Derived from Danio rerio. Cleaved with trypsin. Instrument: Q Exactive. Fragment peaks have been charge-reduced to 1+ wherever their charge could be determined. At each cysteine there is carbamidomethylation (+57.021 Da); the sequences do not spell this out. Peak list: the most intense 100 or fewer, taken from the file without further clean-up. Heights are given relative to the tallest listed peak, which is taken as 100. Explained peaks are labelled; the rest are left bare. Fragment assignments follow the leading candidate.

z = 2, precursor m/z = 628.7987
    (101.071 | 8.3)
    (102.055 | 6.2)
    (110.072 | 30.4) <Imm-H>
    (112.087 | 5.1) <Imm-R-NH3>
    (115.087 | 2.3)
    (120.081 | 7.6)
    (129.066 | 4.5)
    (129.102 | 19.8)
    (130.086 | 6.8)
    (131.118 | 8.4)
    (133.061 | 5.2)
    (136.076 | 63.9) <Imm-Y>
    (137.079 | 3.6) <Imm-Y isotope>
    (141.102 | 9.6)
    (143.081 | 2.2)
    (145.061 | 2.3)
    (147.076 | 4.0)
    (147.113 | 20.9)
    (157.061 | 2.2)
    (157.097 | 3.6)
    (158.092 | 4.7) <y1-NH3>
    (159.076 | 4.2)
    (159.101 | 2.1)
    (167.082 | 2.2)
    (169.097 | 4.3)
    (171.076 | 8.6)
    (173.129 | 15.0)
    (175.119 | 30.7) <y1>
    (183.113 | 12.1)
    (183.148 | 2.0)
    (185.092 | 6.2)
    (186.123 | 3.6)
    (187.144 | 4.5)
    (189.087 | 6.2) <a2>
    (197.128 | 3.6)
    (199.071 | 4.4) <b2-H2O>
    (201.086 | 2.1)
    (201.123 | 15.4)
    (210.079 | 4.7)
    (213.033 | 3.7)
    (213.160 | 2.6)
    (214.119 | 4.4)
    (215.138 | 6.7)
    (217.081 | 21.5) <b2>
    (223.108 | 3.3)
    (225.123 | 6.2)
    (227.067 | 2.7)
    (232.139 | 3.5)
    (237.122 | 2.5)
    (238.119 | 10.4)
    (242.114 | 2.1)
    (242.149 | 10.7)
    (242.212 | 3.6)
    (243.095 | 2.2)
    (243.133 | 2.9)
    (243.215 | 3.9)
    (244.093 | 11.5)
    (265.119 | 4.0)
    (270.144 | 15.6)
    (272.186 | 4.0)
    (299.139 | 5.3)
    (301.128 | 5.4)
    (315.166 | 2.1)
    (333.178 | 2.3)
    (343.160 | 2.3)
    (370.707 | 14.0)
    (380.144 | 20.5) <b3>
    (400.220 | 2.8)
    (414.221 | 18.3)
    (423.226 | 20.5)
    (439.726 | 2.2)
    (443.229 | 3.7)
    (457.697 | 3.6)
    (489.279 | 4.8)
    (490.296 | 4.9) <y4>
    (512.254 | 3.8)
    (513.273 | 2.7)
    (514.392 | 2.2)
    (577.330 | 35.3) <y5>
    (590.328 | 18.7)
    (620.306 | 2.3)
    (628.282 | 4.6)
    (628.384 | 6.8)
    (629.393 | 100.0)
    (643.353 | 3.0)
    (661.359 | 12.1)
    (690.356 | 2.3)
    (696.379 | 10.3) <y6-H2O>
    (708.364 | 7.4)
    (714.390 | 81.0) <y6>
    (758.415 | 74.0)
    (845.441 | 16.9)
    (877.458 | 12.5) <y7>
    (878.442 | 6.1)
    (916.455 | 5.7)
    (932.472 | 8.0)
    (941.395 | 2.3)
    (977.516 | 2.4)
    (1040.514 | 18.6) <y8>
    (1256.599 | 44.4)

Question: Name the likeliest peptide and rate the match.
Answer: TDYYHSTTIR
Estimated confidence: firm, 99%

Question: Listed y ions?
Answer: y1, y4, y5, y6, y7 and y8.

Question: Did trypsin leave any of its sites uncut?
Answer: The peptide contains none.